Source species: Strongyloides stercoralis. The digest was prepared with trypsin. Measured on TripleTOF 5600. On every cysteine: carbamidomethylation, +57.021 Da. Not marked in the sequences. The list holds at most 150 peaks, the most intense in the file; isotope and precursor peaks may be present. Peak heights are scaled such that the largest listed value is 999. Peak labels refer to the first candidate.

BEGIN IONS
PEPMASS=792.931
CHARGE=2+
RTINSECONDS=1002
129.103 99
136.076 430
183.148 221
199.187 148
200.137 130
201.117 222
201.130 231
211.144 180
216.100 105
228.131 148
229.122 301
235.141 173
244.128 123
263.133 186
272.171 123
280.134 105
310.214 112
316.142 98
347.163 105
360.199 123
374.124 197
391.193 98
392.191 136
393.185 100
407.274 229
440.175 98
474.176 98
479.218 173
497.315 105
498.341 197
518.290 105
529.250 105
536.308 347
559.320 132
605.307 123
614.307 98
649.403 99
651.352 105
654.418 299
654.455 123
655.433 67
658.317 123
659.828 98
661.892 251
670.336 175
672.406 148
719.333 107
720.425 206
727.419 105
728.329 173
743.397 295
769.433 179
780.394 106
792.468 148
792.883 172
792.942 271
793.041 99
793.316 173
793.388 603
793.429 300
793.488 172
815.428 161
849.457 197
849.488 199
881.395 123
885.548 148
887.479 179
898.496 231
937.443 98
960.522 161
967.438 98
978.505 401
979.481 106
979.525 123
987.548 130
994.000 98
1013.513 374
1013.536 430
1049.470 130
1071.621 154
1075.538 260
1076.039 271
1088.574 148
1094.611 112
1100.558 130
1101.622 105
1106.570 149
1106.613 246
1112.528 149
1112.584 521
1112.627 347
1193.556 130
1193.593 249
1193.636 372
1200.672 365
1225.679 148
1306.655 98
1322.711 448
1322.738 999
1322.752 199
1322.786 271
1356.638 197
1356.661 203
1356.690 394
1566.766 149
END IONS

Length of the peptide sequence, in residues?
It has 14 residues.

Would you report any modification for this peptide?
No reportable modification.

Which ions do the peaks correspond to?
136.08 is imm(Y), 235.14 is a2+, 272.17 is y2+, 498.34 is y4+, 654.42 is y6+, 743.40 is y13++, 898.50 is y8+, 1013.54 is y9+, 1112.58 is y10+, 1225.68 is y11+, 1322.74 is y12+

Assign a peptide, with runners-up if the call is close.
VYPIVDEDGVLLPR
ID confidence: 0.99

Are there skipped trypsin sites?
No.

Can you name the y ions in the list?
y2, y4, y6, y8, y9, y10, y11, y12 and y13.

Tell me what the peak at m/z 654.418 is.
The ion y6+ gives the peak at m/z 654.418; it corresponds to the last 6 residues (GVLLPR), charge 1+.

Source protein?
Uncharacterized protein (A0AAF5I0P7), residues 3694 to 3707 (shared; other genes: 3).